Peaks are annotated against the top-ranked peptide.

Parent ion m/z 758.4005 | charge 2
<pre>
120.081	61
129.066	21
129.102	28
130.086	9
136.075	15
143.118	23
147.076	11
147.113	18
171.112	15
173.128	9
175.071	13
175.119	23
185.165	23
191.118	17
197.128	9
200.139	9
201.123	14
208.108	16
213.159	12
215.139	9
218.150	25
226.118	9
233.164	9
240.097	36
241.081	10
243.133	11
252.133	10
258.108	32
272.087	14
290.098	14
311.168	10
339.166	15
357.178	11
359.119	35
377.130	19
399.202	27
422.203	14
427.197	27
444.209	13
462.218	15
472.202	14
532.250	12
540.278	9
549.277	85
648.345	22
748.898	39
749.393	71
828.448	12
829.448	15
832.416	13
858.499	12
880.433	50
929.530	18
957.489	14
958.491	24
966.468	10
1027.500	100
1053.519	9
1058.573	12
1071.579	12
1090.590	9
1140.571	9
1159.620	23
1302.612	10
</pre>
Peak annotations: 129.10 is y1-H2O, 130.09 is y1-NH3, 147.11 is y1, 200.14 is y2-H2O, 201.12 is y2-NH3, 218.15 is y2, 240.10 is b2-H2O, 241.08 is b2-NH3, 258.11 is b2, 339.17 is b3-H2O, 357.18 is b3, 749.39 is p-H2O(2+), 858.50 is y8, 929.53 is y9, 1058.57 is y10, 1159.62 is y11
Match: EQVTEADIAEIVAK (99%)
Monoisotopic mass: 1514.7828 Da; Matched intensity: 26%; Backbone bonds with an ion: 7 of 13; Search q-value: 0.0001
Probable second peptide in the scan: SSDSIFMTVPYNR, charge 2, m/z 758.86; its peaks: 175.07 is b2, 175.12 is y1, 290.10 is b3, 377.13 is b4, 549.28 is y4, 648.35 is y5, 880.43 is y7, 1027.50 is y8

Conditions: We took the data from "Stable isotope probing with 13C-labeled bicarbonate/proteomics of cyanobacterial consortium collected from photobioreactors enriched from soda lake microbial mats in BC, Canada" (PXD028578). Sample conditions: organism: cyanobacterial consortium (Candidatus Phormidium alkaliphilum with heterotrophic bacteria); material: cell pellet; treatment: 13C-bicarbonate (2% 13C); setting: stirred photobioreactor, 16:8 h light:dark. Proteolysis was carried out with trypsin. Data were collected with HCD fragmentation on Q Exactive.